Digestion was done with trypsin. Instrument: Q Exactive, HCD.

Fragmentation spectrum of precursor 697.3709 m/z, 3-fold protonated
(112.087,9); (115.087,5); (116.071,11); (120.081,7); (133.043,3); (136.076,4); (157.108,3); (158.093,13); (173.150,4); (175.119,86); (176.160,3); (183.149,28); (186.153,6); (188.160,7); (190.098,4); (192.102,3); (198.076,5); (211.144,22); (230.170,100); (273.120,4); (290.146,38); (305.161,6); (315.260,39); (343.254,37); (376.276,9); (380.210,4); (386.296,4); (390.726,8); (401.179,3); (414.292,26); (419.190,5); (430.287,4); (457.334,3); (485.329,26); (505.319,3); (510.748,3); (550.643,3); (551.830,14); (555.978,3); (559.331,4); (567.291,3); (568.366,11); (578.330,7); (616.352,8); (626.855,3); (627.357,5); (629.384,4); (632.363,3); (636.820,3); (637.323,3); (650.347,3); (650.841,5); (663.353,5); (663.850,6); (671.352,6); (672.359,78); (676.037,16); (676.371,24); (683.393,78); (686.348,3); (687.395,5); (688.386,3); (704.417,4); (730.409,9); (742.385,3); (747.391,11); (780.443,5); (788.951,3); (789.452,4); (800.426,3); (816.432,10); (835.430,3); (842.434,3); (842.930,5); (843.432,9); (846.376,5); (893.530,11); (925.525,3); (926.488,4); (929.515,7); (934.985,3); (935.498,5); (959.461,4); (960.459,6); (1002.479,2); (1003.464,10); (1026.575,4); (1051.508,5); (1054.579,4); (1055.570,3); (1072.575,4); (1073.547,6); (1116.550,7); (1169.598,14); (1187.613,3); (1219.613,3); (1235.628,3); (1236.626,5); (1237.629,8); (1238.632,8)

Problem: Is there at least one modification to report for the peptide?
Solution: Yes. On the peptide: a TMT 6/10/11-plex tag on the N-terminus, oxidation on M4 and carbamidomethylation on C9.

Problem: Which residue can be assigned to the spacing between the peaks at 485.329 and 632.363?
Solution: Observed difference: 147.034. Matching residue: methionine (M) with oxidation. Residue mass: 147.035.

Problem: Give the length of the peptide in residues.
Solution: It contains 16 residues.

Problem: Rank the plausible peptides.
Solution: {"[TMT6plex]-IAAM[Oxidation]DPIIC[Carbamidomethyl]TALREDR": 0.99}

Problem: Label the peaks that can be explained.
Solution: y1+ 175.12; y2+ 290.15; y3+ 419.19; y6++ 380.21; y8++ 510.75; y9++ 567.29; y11++ 672.36; b1+ 343.25; b2+ 414.29; b3+ 485.33; b4+ 632.36; b5+ 747.39; y1-H2O+ 157.11; y1-NH3+ 158.09; y2-NH3+ 273.12; y3-H2O+ 401.18; y5-NH3+ 671.35; y6-NH3+ 742.39; y7-NH3+ 843.43; y8-H2O+ 1002.48; y8-NH3+ 1003.46; y9-NH3+ 1116.55; y11-H2O++ 663.35; y11-NH3++ 663.85; b4-CH4SO+ 568.37; b5-CH4SO+ 683.39; b6-CH4SO+ 780.44; b7-CH4SO+ 893.53; a1+ 315.26; a2+ 386.30; a3+ 457.33; parent-CH4SO+++ 676.04; internal PI-CO 183.15; internal PI 211.14; imm(R-NH3) 112.09; imm(C(cam)) 133.04; cleaved tag 230.17; parent-CH4SO+++ M+1 676.37

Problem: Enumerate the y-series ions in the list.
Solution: y1, y2, y3, y6, y8, y9 and y11.

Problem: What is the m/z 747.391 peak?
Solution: Ion b5+ is the peak at m/z 747.391: the first 5 residues (IAAMD), charge 1+.